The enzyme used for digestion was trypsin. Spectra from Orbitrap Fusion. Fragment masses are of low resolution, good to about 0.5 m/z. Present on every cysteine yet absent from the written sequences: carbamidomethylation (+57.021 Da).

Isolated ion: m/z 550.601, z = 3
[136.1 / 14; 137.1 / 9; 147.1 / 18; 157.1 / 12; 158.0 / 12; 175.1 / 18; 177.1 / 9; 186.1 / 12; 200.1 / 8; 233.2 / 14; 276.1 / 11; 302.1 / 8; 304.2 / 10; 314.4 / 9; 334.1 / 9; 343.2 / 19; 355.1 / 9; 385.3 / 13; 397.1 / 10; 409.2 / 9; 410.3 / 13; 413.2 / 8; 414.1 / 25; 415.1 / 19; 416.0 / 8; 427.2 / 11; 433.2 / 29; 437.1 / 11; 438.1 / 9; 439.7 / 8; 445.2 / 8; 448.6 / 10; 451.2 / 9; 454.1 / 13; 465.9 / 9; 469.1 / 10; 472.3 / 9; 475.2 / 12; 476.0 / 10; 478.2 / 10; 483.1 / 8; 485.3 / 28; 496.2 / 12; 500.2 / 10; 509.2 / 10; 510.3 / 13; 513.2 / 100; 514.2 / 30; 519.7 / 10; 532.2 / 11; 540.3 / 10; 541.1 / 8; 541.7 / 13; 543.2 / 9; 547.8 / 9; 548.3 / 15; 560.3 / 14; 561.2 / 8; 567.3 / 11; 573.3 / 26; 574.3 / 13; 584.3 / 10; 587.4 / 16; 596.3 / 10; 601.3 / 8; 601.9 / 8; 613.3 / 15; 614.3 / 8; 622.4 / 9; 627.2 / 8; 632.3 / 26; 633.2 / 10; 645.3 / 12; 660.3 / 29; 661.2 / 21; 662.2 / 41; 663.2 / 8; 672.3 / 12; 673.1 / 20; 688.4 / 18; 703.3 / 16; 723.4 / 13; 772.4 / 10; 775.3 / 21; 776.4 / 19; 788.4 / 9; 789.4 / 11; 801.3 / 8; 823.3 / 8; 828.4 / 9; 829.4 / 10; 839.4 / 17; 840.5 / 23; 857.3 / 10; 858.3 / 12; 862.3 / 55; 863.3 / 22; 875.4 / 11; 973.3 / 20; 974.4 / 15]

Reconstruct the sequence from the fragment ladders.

The precursor ion at m/z 550.601 carries charge 3+, so its neutral mass is 1648.781 Da.

The y ladder begins at 19.018 (water plus a proton) and is read from the C-terminus:
y1 175.1: +156.1 = R
y2 304.2: +129.1 = E
y3 433.2: +129.0 = E
y5 662.2: +229.0 = a gap (could be D + N, or K/Q + T, in either order)
y6 775.3: +113.1 = L/I
y7 862.3: +87.0 = S
Intact peptide (MH+) less the final y ion: 787.5 = a gap, left open

Reading from the N-terminal end, the b series starts at a proton (1.007):
b ion 343.2: +342.2 = a gap (could be R + W, in either order)
b ion 414.1: +70.9 = A
b ion 513.2: +99.1 = V
b ion 660.3: +147.1 = F
b ion 788.4: +128.1 = K/Q
b ion 875.4: +87.0 = S

Partial sequence: {342.2}AVF(K/Q)SL{229.0}EER. Leu and Ile weigh the same, so both are written L.

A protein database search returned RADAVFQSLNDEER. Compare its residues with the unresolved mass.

342.2 Da is RAD, whose residues add up to 342.165.
229.0 Da is ND, whose residues add up to 229.070.
The whole peptide comes to 1648.781 Da, against 1648.781 measured.

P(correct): 0.99
Matched peaks:
157.1 → y1-18
158.0 → y1-17
175.1 → y1
200.1 → a2
304.2 → y2
343.2 → b3
397.1 → b4-17
414.1 → b4
433.2 → y3
513.2 → b5
514.2 → b5 M+1
660.3 → b6
662.2 → y5
663.2 → y5 M+1
775.3 → y6
788.4 → b7
862.3 → y7
863.3 → y7 M+1
875.4 → b8